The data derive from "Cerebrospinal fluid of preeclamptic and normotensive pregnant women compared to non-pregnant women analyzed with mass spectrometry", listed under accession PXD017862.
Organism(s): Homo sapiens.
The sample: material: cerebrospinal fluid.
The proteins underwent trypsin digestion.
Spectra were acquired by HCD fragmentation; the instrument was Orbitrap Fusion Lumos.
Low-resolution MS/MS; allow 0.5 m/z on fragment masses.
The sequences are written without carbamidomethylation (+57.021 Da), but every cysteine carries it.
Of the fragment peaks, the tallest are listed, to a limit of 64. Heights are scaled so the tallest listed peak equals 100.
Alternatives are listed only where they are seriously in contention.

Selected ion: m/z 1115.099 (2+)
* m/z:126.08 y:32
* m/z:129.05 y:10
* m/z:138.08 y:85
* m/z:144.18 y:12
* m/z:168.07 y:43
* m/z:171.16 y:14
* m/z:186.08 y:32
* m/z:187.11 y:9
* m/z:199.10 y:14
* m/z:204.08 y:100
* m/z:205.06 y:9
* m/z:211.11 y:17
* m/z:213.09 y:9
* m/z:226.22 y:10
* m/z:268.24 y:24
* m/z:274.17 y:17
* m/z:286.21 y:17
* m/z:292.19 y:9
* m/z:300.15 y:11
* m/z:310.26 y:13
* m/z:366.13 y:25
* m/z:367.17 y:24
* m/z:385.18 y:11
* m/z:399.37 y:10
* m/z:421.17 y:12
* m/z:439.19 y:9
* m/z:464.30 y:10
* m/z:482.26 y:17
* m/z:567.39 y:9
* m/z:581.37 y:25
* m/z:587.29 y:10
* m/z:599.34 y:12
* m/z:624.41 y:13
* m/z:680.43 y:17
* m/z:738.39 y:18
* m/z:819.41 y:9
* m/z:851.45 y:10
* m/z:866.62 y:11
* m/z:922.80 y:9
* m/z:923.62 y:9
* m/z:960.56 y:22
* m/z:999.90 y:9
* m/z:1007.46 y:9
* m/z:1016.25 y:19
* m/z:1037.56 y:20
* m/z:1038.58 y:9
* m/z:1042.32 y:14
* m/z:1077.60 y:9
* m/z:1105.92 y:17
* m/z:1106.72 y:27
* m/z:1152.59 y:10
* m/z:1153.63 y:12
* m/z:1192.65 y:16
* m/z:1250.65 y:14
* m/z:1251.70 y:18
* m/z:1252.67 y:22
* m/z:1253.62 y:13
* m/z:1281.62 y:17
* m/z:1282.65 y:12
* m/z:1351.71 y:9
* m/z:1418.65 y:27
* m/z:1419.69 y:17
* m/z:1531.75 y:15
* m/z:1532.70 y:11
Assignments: 310.26 is y2 +YK; 439.19 is y3 +E; 567.39 is y4 +K; 624.41 is y5 +G; 738.39 is y6 +N; 851.45 is y7 +L; 1037.56 is y8 +W; 1152.59 is y9 +D; 1281.62 is y10 +Q(deam); 1418.65 is y11 +H; 1531.75 is y12 +L; 866.62 is y14++ +TV; 1016.25 is y17++ +SVL; 199.10 is b2 +VV; 286.21 is b3 +S; 385.18 is b4 +V; 599.34 is b6 +LT; 1077.60 is b10; 1192.65 is b11 +D; 960.56 is b17++; 129.05 is y1-H2O; 292.19 is y2-H2O; 421.17 is y3-H2O; 268.24 is b3-H2O; 581.37 is b6-H2O; 680.43 is b7-H2O; 171.16 is a2; 1038.58 is y8 isotope; 1282.65 is y10 isotope; 1419.69 is y11 isotope; 1532.70 is y12 isotope
Peptide candidates:
- VVSVLTVLHQ(deam)DWLNGKEYK	0.99
Residues whose order the peaks leave open: Y18-K19